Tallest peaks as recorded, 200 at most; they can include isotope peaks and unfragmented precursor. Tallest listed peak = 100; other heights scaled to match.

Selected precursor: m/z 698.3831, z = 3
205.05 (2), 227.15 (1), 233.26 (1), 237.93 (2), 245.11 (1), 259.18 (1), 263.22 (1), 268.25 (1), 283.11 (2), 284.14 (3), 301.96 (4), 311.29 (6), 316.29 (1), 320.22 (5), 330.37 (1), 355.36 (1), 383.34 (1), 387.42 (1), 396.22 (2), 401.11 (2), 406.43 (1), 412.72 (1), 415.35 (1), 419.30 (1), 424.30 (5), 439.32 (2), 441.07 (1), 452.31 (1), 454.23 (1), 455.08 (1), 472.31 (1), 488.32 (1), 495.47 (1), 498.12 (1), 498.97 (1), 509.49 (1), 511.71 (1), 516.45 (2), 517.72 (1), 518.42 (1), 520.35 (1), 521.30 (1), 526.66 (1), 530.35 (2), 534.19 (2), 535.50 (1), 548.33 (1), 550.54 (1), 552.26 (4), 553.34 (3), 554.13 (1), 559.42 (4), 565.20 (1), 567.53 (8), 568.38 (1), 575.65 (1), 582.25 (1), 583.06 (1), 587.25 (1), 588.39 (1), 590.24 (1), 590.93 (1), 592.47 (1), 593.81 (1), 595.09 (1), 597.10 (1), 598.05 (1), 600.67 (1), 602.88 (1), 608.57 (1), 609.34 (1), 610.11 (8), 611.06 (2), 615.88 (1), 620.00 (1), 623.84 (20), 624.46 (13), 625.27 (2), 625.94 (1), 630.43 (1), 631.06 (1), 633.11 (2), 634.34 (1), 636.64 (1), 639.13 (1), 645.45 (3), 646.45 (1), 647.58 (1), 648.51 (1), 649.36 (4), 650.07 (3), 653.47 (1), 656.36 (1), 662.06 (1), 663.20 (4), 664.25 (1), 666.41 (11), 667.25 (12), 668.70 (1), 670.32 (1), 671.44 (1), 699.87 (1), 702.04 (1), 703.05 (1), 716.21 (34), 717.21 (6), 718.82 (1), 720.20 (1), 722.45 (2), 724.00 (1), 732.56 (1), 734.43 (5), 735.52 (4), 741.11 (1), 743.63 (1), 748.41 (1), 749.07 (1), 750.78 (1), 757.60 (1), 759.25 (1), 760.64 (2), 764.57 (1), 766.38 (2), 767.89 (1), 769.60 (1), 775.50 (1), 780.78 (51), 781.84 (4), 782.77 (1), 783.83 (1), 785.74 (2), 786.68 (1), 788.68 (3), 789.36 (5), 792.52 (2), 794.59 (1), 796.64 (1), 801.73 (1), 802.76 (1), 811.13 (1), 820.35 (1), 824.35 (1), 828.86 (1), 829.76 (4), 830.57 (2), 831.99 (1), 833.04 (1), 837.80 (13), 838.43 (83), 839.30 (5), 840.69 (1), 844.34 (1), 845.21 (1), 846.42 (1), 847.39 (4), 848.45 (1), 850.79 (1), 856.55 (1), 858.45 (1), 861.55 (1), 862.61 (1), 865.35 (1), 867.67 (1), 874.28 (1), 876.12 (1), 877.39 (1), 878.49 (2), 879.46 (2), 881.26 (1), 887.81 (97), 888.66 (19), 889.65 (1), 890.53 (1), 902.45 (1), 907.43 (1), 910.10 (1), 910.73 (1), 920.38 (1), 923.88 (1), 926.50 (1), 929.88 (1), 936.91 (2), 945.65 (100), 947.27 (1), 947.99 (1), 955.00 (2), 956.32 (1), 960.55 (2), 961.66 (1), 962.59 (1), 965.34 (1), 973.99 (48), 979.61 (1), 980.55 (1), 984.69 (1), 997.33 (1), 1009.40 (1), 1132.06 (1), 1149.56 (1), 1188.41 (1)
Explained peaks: y3 (320.22), b10^2 (567.53), b11^2 (623.84), y6 (663.20), y6 isotope (664.25), b13^2 (716.21), y7 (734.43), b14^2 (780.78), b15^2 (838.43), y8 (847.39), y8 isotope (848.45), b16^2 (887.81), y17^2 (955.00), y9 (960.55), y9 isotope (961.66), b18^2 (973.99)
Proposed sequence: LAAQQRRPLVIIAEDVDGE, 99%
Mods: none | Formula: C90H153N27O30 | Calculated mass: 2092.1277 Da | Share of listed intensity explained: 47% | Cleavages seen: 9 of 18 | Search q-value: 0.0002 | Protein: Heat shock protein 60, mitochondrial (hsp60, Q09864) | Residues: 270-288 | Protein's organism: Schizosaccharomyces pombe | Stretches of unproven order: L1-A2, A3-V10, D17-G18

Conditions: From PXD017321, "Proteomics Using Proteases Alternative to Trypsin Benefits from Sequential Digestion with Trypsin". Species of origin: Schizosaccharomyces pombe OY26. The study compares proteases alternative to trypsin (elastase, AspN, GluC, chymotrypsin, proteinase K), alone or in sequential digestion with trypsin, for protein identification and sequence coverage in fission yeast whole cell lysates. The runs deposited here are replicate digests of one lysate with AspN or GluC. Recorded for this sample: strain: oy26; material: whole cell lysate; extract: in-gel digest with GluC. Proteolysis: Glu-C. Tandem mass spectra were obtained on LTQ Orbitrap Elite by means of CID fragmentation. The fragment scans are low resolution (about ±0.5 m/z).